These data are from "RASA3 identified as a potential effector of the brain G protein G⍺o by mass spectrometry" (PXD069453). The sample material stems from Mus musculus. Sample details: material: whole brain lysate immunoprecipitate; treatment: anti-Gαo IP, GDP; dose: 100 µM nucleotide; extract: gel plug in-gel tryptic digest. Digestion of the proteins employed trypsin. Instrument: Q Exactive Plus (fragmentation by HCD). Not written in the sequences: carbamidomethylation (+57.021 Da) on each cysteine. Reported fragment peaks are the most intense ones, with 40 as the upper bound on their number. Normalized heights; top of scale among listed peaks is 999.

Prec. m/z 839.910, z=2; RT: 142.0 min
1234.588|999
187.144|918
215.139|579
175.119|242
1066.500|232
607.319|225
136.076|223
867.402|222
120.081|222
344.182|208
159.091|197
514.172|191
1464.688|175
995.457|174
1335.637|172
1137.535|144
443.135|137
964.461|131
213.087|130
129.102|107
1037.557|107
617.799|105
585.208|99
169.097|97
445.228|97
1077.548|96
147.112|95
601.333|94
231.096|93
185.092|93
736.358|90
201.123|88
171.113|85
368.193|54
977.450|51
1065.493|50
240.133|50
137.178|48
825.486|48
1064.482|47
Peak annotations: 120.08 = Imm-F, 169.10 = internal PA, 175.12 = y1, 187.14 = a2, 213.09 = internal ET-18, 215.14 = b2, 231.10 = internal ET, 240.13 = internal PAA, 344.18 = b3, 368.19 = internal PAAQ, 445.23 = b4, 607.32 = y5, 617.80 = y11^2, 736.36 = y6, 867.40 = y7, 977.45 = y8-18, 995.46 = y8, 1066.50 = y9, 1137.54 = y10, 1234.59 = y11, 1335.64 = y12, 1464.69 = y13
Shortlist:
- TLETPAAQMEGFLN(+0.98)R: very likely, 95%
Modified residues: deamidation on N14 | Formula: C72H115N19O25S | Calculated monoisotopic mass: 1677.8032 Da | Intensity explained: 73% | Bonds covered: 10 of 14 | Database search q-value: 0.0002 | Protein match: Spectrin beta chain, non-erythrocytic 1 (Sptbn1, Q62261) | Taxon: Mus musculus | Order taken from the database: T1-L2, G11-N14